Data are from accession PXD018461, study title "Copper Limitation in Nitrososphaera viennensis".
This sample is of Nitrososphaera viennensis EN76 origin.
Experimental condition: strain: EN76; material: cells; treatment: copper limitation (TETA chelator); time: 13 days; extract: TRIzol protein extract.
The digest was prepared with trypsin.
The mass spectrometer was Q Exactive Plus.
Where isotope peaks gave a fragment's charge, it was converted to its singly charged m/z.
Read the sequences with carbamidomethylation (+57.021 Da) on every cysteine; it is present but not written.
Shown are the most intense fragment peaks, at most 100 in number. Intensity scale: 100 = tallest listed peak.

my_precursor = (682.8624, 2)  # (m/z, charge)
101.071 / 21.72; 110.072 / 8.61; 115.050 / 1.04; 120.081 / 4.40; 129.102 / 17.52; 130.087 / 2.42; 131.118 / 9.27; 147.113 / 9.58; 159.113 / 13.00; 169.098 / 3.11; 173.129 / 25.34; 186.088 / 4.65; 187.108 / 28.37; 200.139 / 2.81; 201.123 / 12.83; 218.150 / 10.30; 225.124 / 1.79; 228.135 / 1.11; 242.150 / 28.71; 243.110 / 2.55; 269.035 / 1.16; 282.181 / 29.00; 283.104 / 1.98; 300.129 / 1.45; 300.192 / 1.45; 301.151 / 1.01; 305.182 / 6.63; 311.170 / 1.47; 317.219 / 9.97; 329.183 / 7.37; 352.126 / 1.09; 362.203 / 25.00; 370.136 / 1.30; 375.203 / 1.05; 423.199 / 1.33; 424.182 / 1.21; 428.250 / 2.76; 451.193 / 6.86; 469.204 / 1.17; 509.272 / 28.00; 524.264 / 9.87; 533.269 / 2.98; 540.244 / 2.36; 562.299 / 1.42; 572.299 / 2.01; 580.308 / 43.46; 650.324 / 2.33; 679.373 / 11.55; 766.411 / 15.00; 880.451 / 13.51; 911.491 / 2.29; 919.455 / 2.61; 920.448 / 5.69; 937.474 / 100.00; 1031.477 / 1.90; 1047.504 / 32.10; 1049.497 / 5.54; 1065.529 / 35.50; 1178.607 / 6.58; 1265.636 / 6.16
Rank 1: VSIQGNSVAFGSAK (0.99)
Mods: none; Precursor error: +0.5 ppm; Share of listed intensity explained: 81%; Protein: Elongation factor 2 (fusA, A0A060HQK7); Organism: Nitrososphaera viennensis; Precursor neutral mass: 1363.710 Da; Order taken from the database: none
Ion assignments:
mz,ion
101.07,imm Q
120.08,imm F
129.10,y1-H2O
130.09,y1-NH3
147.11,y1
159.11,a2
169.10,b2-H2O
186.09,int(QG)
187.11,b2
200.14,y2-H2O
201.12,y2-NH3
218.15,y2
242.15,int(IQ)
282.18,b3-H2O
300.13,int(QGN)
300.19,b3
301.15,int(NSV)
305.18,y3
311.17,int(SIQ-H2O)
329.18,int(SIQ)
362.20,y4
375.20,int(VAFG)
428.25,b4
509.27,y5
524.26,y11-H2O++
533.27,y11++
562.30,y6-H2O
580.31,y6
679.37,y7
766.41,y8
880.45,y9
919.46,y10-H2O
920.45,y10-NH3
937.47,y10
1065.53,y11
1178.61,y12
1265.64,y13